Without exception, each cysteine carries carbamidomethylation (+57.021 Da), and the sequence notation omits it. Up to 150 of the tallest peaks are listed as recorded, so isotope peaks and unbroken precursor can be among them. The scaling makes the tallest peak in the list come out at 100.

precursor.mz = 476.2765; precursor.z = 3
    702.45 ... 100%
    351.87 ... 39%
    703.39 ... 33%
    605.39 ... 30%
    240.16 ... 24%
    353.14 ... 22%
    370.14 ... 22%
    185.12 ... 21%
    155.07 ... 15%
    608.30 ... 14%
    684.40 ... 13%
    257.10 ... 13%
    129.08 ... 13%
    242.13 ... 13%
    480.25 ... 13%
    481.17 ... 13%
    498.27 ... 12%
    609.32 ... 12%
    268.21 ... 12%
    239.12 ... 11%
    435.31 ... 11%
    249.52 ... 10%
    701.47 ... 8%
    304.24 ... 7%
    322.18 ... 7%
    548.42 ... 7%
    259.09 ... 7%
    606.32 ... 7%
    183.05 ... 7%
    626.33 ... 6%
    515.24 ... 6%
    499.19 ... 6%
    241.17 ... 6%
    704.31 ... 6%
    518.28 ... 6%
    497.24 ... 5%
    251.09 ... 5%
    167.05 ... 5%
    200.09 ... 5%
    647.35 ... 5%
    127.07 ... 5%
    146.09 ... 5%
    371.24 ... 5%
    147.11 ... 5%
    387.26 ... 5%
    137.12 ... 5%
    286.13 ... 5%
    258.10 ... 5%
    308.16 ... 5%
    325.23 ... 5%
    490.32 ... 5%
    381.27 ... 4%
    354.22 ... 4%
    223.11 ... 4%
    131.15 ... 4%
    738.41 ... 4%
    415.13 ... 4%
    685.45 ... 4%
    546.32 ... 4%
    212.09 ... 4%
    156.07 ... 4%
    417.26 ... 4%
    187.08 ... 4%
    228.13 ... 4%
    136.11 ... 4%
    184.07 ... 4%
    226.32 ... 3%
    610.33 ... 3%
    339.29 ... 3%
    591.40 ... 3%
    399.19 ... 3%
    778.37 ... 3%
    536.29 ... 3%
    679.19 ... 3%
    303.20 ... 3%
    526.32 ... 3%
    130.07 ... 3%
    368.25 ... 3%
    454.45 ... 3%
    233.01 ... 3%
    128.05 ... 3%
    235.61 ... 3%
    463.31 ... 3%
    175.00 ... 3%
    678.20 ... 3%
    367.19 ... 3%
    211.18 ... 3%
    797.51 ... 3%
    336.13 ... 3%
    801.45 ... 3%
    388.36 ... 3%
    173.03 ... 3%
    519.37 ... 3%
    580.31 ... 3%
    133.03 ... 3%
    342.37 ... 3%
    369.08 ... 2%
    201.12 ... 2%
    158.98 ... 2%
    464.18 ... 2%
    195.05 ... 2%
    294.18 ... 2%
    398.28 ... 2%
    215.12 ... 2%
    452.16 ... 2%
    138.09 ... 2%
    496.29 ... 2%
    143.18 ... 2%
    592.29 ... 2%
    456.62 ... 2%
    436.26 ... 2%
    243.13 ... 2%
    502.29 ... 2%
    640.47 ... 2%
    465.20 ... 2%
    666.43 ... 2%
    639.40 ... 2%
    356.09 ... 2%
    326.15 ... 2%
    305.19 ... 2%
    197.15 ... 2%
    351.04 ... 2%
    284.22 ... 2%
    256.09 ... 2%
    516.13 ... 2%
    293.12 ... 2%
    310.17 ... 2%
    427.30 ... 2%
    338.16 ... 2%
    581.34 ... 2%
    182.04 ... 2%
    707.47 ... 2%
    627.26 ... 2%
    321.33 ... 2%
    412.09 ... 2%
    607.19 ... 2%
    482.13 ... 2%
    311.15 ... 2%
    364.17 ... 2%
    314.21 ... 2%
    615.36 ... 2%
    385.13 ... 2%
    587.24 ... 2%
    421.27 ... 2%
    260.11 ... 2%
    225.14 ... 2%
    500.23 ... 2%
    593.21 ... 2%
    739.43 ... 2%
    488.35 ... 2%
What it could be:
  QQLQQVPGLLHR[Label:13C(6)15N(4)] - confident
PTMs: a heavy SILAC label on R12; Elemental formula: C56[13C]6H105N17[15N]4O17; Calculated monoisotopic mass: 1425.8080 Da; Error: -0.2 ppm; Share of listed intensity explained: 48%; Protein: Tubulin--tyrosine ligase-like protein 12 (TTLL12, Q14166); Residues the ladder does not order: none
Assigned peaks: 185.12 y1, 322.18 y2, 435.31 y3, 548.42 y4, 605.39 y5, 702.45 y6, 351.87 y6(2+), 801.45 y7, 268.21 y7(3+), 257.10 b2, 129.08 b2(2+), 370.14 b3, 498.27 b4, 626.33 b5, 239.12 b2-H2O, 240.16 b2-NH3, 353.14 b3-NH3, 480.25 b4-H2O, 608.30 b5-H2O, 371.24 b3 M+1, 436.26 y3 M+1, 606.32 y5 M+1, 627.26 b5 M+1, 703.39 y6 M+1

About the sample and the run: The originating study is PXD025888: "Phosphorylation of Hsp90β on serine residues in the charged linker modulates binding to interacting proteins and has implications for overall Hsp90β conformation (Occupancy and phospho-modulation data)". The biological source of the sample is Homo sapiens. The instrument in this experiment was Orbitrap Fusion. MS2 resolution: low (0.5 m/z tolerance).